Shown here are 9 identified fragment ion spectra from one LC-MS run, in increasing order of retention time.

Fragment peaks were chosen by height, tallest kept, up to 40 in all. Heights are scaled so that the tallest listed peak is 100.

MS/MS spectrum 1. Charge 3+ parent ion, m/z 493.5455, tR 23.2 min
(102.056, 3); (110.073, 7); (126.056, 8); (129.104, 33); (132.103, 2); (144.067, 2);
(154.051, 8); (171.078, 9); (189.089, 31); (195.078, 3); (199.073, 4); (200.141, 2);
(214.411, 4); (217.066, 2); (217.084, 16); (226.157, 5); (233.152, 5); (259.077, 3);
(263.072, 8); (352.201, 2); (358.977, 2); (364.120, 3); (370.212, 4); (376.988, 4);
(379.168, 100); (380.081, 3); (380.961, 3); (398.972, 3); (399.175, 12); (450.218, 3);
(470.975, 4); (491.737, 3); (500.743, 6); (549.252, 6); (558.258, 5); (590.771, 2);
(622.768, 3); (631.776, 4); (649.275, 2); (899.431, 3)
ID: SEM(ox)DTGNDDKHTL
Reliability: very strong
Fragment ions: y1 = 132.103; y2 = 233.152; y3 = 370.212; y8 = 899.431; y8++ = 450.218; y9++ = 500.743; y10++ = 558.258; y11++ = 631.776; b2 = 217.084; b3 = 364.120; y3-H2O = 352.201; y9-H2O++ = 491.737; y10-H2O++ = 549.252; y11-H2O++ = 622.768; b2-H2O = 199.073; a2 = 189.089; Imm-E = 102.056; Imm-H = 110.073

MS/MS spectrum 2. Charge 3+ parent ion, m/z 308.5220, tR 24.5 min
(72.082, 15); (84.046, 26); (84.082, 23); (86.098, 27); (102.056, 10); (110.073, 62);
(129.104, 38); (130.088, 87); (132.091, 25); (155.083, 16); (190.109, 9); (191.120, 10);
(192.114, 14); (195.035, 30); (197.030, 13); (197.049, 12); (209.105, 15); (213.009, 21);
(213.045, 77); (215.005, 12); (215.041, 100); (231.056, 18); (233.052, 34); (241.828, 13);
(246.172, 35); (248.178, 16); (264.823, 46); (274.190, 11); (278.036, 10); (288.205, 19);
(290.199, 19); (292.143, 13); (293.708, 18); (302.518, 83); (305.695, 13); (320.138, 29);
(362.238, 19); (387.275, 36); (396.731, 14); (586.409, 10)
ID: EAHAKVRL
Reliability: very strong
Fragment ions: y2 = 288.205; y3 = 387.275; y5 = 586.409; y5++ = 293.708; y6++ = 362.238; y6+++ = 241.828; b7++ = 396.731; b3-H2O = 320.138; a1 = 102.056; precursor-H2O+++ = 302.518; Imm-V = 72.082; Imm-E-H2O = 84.046; Imm-K-NH3 = 84.082; Imm-L/I = 86.098; Imm-H = 110.073

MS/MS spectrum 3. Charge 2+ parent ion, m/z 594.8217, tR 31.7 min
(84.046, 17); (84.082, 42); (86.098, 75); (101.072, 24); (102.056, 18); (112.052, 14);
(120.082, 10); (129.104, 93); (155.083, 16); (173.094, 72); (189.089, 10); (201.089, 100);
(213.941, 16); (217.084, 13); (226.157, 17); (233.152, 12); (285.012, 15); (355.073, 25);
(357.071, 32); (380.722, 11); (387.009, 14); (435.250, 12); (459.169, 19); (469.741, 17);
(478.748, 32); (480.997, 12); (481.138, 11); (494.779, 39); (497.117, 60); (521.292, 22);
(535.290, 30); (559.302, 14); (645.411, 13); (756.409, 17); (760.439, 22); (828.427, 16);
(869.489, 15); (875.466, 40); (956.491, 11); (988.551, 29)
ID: AEIDDRKQLT
Reliability: very strong
Fragment ions: y2 = 233.152; y5 = 645.411; y6 = 760.439; y6++ = 380.722; y7 = 875.466; y8 = 988.551; y8++ = 494.779; y9++ = 559.302; b2 = 201.089; b7 = 828.427; b8 = 956.491; b8++ = 478.748; b9++ = 535.290; y1-H2O = 102.056; b8-H2O++ = 469.741; a2 = 173.094; Imm-E-H2O = 84.046; Imm-K-NH3 = 84.082; Imm-L/I = 86.098; Imm-Q = 101.072

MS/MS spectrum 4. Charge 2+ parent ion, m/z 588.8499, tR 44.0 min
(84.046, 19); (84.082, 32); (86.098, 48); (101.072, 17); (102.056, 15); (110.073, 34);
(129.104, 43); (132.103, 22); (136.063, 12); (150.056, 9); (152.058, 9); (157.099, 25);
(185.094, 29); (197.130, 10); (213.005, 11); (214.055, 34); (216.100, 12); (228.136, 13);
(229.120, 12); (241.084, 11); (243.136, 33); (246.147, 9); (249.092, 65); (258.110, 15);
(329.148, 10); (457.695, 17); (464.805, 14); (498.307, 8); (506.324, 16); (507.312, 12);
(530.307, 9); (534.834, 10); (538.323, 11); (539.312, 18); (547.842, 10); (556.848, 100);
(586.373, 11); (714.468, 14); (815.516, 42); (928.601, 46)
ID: TM(ox)ITKRLAQV
Reliability: very strong
Fragment ions: y2 = 246.147; y5 = 586.373; y6 = 714.468; y7 = 815.516; y8 = 928.601; y8++ = 464.805; y9++ = 538.323; b2 = 249.092; b9++ = 530.307; y2-H2O = 228.136; y2-NH3 = 229.120; y9-CH4SO++ = 506.324; b2-CH4SO = 185.094; precursor-CH4SO++ = 556.848; Imm-Q-NH3 = 84.046; Imm-K-NH3 = 84.082; Imm-L/I = 86.098; Imm-Q = 101.072

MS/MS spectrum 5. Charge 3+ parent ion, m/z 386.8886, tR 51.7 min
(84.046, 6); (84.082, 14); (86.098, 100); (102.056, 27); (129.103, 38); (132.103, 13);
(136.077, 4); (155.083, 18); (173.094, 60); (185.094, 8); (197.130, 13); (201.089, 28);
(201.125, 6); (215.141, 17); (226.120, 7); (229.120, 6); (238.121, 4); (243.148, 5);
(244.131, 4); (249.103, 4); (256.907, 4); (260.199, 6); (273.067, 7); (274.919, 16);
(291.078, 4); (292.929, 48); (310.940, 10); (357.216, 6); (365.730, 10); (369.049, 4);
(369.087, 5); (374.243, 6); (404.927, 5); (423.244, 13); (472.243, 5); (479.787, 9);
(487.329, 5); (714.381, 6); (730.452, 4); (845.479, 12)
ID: AEIDDKLNKI
Reliability: very strong
Fragment ions: y1 = 132.103; y2 = 260.199; y3 = 374.243; y4 = 487.329; y6 = 730.452; y6++ = 365.730; y7 = 845.479; y7++ = 423.244; y8++ = 479.787; b2 = 201.089; y3-NH3 = 357.216; a2 = 173.094; int. ID-CO = 201.125; int. ID = 229.120; int. NK = 243.148; int. DK = 244.131; int. IDDK = 472.243; Imm-E-H2O = 84.046; Imm-K-NH3 = 84.082; Imm-L/I = 86.098; Imm-E = 102.056

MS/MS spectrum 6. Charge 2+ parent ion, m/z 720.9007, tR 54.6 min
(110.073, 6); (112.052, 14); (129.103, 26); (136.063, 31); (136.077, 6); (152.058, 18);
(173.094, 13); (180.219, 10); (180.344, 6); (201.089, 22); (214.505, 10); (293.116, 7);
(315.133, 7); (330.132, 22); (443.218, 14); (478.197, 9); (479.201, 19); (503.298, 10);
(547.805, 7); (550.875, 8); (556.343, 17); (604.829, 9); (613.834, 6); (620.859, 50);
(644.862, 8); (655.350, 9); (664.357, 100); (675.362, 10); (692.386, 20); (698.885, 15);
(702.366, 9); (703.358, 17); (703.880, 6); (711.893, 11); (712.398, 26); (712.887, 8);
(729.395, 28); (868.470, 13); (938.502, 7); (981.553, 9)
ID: AEELIRPERNTL
Reliability: very strong
Fragment ions: y4 = 503.298; y6 = 729.395; y9++ = 556.343; y10++ = 620.859; b2 = 201.089; b3 = 330.132; b4 = 443.218; b6 = 712.398; b8 = 938.502; b9++ = 547.805; b10++ = 604.829; b11++ = 655.350; y7-NH3 = 868.470; y8-NH3 = 981.553; a2 = 173.094; precursor-H2O++ = 711.893

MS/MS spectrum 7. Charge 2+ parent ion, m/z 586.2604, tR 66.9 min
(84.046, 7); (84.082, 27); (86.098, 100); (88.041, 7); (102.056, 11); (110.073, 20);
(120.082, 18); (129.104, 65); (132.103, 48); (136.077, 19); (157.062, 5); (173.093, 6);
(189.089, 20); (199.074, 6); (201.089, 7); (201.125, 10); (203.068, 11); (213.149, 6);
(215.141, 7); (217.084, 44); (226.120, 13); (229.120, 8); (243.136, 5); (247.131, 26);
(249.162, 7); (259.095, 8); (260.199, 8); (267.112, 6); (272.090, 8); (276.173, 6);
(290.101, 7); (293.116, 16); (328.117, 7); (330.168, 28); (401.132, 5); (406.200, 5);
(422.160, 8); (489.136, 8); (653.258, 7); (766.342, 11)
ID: SELYEESSDL
Reliability: strong
Fragment ions: y1 = 132.103; y2 = 247.131; b2 = 217.084; b3 = 330.168; y2-H2O = 229.120; b2-H2O = 199.074; a2 = 189.089; int. SD = 203.068; int. EL-CO = 215.141; int. EL = 243.136; int. EE = 259.095; int. SSD-H2O = 272.090; int. SSD = 290.101; int. YE = 293.116; int. ELY = 406.200; int. YEE = 422.160; Imm-E-H2O = 84.046; Imm-L/I = 86.098; Imm-D = 88.041; Imm-E = 102.056; Imm-Y = 136.077

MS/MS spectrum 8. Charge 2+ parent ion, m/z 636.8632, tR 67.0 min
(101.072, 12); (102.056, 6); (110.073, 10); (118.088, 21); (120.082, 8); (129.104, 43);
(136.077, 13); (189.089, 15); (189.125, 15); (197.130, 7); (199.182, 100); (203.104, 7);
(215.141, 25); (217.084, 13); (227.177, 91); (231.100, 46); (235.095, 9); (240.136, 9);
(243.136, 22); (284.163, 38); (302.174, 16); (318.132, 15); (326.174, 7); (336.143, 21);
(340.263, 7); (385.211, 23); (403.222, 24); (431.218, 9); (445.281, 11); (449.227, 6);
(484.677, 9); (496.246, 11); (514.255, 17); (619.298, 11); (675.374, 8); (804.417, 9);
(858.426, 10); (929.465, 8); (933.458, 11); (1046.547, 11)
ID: LLLEETEKQAV
Reliability: very strong
Fragment ions: y1 = 118.088; y2 = 189.125; y4 = 445.281; y6 = 675.374; y7 = 804.417; y8 = 933.458; y9 = 1046.547; b2 = 227.177; b3 = 340.263; a2 = 199.182; Imm-Q = 101.072; Imm-E = 102.056

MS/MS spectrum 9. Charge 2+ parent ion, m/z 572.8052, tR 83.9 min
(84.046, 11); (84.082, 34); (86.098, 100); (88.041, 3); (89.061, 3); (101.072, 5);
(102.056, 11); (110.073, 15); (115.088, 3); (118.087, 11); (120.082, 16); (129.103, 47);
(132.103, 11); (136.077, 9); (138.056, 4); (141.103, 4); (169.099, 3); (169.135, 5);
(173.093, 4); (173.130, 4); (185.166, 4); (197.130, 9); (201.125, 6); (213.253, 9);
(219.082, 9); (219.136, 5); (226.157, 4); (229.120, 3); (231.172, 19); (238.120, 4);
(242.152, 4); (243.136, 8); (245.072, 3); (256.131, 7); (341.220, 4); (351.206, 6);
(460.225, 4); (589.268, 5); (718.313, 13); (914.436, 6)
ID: AM(ox)LQEEPVIV
Reliability: very strong
Fragment ions: y1 = 118.087; y2 = 231.172; b2 = 219.082; b4 = 460.225; b5 = 589.268; b6 = 718.313; b8 = 914.436; Imm-E-H2O = 84.046; Imm-L/I = 86.098; Imm-Q = 101.072; Imm-E = 102.056

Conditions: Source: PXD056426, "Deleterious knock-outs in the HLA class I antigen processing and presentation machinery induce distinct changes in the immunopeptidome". Sample from Homo sapiens. There was no protease digestion in this experiment. How were the spectra acquired? On Q Exactive HF, using HCD.